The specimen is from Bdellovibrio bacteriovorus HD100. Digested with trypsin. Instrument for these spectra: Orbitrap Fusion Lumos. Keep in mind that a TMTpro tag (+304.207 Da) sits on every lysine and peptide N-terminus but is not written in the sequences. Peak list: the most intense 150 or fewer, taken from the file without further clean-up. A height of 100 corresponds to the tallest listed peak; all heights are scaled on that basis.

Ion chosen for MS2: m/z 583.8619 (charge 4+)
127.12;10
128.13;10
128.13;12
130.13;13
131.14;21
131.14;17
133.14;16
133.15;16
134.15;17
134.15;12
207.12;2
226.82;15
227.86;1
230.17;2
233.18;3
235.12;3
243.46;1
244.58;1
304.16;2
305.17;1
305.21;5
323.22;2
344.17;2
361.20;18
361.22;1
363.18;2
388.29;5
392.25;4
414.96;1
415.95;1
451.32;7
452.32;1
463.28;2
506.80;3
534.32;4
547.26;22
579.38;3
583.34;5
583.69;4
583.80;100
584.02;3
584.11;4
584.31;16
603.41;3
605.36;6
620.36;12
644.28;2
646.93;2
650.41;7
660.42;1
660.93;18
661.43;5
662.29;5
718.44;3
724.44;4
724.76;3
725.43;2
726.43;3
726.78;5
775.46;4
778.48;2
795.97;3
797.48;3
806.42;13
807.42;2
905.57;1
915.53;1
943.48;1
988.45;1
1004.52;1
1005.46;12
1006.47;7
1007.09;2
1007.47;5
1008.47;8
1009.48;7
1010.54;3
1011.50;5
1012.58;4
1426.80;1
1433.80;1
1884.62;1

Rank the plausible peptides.
SAAALGLKPHQAQK (high)

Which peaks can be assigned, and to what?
[(127.12, "tag reporter"), (128.13, "tag reporter"), (128.13, "tag reporter"), (130.13, "tag reporter"), (131.14, "tag reporter"), (131.14, "tag reporter"), (133.14, "tag reporter"), (133.15, "tag reporter"), (134.15, "tag reporter"), (134.15, "tag reporter"), (305.21, "tag ion"), (363.18, "int(PHQ)"), (392.25, "b_1"), (451.32, "y_1"), (452.32, "y_1 iso1"), (463.28, "b_2"), (506.80, "y_6(2+)"), (534.32, "b_3"), (579.38, "y_2"), (603.41, "int(GLK)"), (605.36, "b_4"), (650.41, "y_3"), (660.93, "b_8(2+)"), (661.43, "b_8(2+) iso1"), (718.44, "b_5"), (775.46, "b_6"), (915.53, "y_5"), (1012.58, "y_6")]